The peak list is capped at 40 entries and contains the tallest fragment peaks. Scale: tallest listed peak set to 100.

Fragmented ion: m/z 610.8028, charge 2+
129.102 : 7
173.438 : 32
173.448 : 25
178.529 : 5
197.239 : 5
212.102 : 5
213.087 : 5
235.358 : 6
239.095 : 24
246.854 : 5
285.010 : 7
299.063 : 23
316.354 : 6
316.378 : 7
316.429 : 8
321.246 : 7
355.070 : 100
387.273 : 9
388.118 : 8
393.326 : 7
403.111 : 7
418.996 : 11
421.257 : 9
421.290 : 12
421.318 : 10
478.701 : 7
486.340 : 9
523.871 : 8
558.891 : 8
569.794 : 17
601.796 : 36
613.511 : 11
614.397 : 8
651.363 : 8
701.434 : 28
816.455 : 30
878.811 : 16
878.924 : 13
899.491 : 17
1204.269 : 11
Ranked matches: {"QEM[+15.9949]DSQVRVL": "99%"}
Modified residues: oxidation on M3; Formula: C49H85N15O19S; Bond coverage: 5 of 9; Protein's organism: Homo sapiens; Neutral mass: 1219.591 Da
Fragment annotation: 387.273 is y3, 486.340 is y4, 614.397 is y5, 701.434 is y6, 816.455 is y7, 899.491 is y8-CH4SO, 388.118 is b3-NH3, 601.796 is p-H2O²⁺

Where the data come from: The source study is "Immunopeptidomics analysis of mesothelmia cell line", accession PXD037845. Material from Homo sapiens was analysed. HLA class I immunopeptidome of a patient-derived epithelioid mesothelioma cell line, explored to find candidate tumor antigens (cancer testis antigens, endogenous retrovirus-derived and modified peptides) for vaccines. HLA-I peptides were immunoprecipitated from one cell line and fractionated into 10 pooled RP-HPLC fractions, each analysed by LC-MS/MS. The analysis was done without digesting the sample with a protease. Instrument = Orbitrap Fusion.